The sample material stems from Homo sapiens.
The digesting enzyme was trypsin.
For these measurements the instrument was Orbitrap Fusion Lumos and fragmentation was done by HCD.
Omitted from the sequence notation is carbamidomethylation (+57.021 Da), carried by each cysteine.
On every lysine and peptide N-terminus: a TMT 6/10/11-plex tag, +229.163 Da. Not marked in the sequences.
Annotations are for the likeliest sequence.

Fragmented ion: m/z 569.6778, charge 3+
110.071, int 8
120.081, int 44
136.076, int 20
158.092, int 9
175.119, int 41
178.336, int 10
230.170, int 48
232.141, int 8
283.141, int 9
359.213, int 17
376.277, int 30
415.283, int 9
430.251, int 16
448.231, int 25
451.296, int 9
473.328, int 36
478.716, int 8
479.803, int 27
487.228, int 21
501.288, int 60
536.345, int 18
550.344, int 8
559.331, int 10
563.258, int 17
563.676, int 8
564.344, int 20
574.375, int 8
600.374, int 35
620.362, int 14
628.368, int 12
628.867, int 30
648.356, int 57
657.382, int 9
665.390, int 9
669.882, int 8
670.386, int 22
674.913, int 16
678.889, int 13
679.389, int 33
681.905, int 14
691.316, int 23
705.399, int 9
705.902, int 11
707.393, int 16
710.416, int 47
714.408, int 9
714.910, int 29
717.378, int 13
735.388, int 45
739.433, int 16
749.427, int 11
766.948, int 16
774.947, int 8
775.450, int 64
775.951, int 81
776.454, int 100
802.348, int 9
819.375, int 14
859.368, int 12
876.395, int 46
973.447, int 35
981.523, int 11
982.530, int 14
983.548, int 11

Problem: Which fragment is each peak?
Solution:
mz,ion
175.119,y1 +R
749.427,y6
674.913,y9^2 +LKE
359.213,b1 +E
415.283,b3^2 +LK
479.803,b4^2 +E
536.345,b5^2 +I
600.374,b6^2 +Q
681.905,b7^2 +Y
710.416,b8^2 +G
158.092,y1-NH3
563.676,p-H2O^3
136.076,imm Y
230.170,whole tag

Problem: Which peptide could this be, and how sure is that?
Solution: ELKEIQYGIR - near certain
Probable co-eluting peptide: EAAFSPGQQDWSR, 3+, precursor 569.95. Ions: b2 430.251, y3 448.231, b3 501.288, y4 563.258, b4 648.356, y5 691.316, b5 735.388, y6 819.375, y7 876.395, y8 973.447